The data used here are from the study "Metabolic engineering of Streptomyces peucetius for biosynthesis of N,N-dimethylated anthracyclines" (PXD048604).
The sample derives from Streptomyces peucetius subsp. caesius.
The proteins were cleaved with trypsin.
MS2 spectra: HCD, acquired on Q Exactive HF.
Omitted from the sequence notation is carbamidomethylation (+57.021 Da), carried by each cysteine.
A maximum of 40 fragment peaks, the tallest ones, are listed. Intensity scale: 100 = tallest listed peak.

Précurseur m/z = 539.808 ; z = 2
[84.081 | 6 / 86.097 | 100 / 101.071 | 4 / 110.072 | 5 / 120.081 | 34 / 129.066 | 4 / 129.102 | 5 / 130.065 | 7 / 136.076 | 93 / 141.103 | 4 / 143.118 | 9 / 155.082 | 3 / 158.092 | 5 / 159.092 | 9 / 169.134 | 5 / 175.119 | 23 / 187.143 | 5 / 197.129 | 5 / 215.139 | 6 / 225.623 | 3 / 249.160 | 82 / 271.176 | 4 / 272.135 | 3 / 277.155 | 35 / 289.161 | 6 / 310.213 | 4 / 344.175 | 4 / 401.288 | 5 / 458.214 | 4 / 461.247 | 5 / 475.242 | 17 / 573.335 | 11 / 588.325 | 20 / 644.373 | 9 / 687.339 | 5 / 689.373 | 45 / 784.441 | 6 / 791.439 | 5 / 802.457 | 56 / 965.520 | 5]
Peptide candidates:
1. LYLTLWNR 99%
Modifications: none
Theoretical neutral mass: 1077.5971 Da
Explained intensity: 79%
Protein match: Maleylpyruvate isomerase family mycothiol-dependent enzyme (OGH68_04155, A0ABY6I374)
Location: 213-220
Neutral mass: 1077.601 Da
Residues whose order the peaks leave open: none
Annotated peaks: 86.097 -> immonium L/I; 136.076 -> immonium Y; 158.092 -> y1-NH3+; 159.092 -> immonium W; 175.119 -> y1+; 187.143 -> internal LT-CO; 197.129 -> internal LT-H2O; 215.139 -> internal LT; 249.160 -> a2+; 272.135 -> y2-NH3+; 277.155 -> b2+; 289.161 -> y2+; 458.214 -> y3-NH3+; 475.242 -> y3+; 588.325 -> y4+; 689.373 -> y5+; 784.441 -> y6-H2O+; 802.457 -> y6+; 965.520 -> y7+